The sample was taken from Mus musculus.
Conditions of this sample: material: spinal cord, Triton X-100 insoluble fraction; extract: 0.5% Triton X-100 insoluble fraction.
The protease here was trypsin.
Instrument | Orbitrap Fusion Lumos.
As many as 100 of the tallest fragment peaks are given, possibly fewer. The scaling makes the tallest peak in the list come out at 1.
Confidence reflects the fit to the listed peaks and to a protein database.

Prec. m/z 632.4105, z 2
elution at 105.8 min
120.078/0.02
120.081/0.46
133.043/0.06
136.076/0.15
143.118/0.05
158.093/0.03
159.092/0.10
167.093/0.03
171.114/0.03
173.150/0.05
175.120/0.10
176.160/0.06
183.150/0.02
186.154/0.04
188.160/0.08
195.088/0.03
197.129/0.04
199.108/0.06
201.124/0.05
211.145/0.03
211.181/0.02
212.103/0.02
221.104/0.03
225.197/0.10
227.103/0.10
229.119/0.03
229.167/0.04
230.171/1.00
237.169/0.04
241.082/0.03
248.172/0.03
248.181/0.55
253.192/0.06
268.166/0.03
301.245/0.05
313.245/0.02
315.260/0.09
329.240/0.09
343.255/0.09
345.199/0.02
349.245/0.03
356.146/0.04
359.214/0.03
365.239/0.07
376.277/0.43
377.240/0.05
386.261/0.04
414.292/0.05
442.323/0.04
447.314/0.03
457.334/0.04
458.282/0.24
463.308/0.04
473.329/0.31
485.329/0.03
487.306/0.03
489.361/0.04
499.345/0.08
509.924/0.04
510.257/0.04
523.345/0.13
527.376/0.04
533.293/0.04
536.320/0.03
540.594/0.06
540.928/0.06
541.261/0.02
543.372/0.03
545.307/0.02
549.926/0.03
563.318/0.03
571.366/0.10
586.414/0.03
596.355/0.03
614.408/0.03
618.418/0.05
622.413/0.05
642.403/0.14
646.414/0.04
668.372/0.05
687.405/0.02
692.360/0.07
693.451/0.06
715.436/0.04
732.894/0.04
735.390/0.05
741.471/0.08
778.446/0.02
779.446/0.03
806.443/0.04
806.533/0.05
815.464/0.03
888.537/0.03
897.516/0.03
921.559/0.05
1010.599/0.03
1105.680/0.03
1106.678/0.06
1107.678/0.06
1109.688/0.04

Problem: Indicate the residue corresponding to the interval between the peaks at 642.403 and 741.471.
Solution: The gap amounts to 99.068; the matching residue is valine (V) at residue mass 99.068.

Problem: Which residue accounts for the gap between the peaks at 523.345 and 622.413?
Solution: The residue mass of valine (V) is 99.068, which matches the gap of 99.068.

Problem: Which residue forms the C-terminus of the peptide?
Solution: K (lysine).

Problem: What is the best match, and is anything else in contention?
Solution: (+229.16)-LDLAVFK(+229.16) (prob. 0.99)

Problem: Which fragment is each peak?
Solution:
  120.08 F immonium
  230.17 tag ion
  315.26 a1
  343.26 b1
  376.28 y1
  458.28 b2
  523.35 y2
  543.37 a3
  571.37 b3
  614.41 a4
  622.41 y3
  642.40 b4
  693.45 y4
  741.47 b5
  806.53 y5
  888.54 b6
  921.56 y6

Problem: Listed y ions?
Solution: y1, y2, y3, y4, y5 and y6.

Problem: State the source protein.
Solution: Isoform 3 of 2-oxoglutarate dehydrogenase complex component E1 (Ogdh, Q60597-3), residues 172 to 178.

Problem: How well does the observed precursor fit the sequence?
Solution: A theoretical m/z of 632.4075 puts the error at +4.8 ppm.